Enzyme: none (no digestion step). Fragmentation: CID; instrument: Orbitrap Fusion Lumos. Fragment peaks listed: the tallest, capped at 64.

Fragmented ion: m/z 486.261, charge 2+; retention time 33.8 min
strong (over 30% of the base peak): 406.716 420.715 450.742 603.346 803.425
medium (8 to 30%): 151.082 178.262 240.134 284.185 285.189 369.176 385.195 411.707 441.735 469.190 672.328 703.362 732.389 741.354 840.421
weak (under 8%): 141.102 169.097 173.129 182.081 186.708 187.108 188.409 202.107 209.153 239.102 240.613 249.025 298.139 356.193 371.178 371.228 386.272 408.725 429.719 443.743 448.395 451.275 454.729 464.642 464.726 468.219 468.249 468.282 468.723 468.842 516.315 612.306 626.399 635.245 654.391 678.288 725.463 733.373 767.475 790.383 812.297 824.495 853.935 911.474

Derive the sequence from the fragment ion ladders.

The precursor sits at m/z 486.261 with charge 2+, so the neutral mass is 970.507 Da.

We read the y series from the C-terminus, starting from water plus a proton (19.018):
y? 516.315: +497.297 = unidentified residues
y? 603.346: +87.031 = S
y? 732.389: +129.043 = E
y? 803.425: +71.036 = A
From the last y ion to the intact peptide (MH+): 168.09 = a gap that may be A + P (this step gives no order)

Stepping through the b ions from the N-terminus, beginning from a proton (1.007):
b2 169.097: +168.090 = a gap that may be A + P (this step gives no order)
b3 240.134: +71.037 = A
b4 369.176: +129.042 = E
b6 612.306: +243.130 = a gap that may be D + K, or R + S (this step gives no order)
b7 741.354: +129.048 = E
b8 840.421: +99.067 = V
MH+ - H2O - last b ion: 113.08 = L/I

Across the two ladders, b 612.306 to the complement of y 516.315: 156.10 = R

Together the steps give [gap 168.090]AESREVL, with each open stretch written as its mass. Any L could be I.

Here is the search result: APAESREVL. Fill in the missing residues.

The gap of 168.090 is AP, calculated 168.090.
Peptide mass: 970.508 Da (calculated).

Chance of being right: 99%
Ion assignments:
450.742,y8²⁺
420.715,b8²⁺
803.425,y7
603.346,y5
840.421,b8
732.389,y6
441.735,y8-H2O²⁺
741.354,b7
369.176,b4
240.134,b3
411.707,b8-H2O²⁺
169.097,b2
298.139,internal PAE
371.178,b7²⁺
141.102,a2
516.315,y4
612.306,b6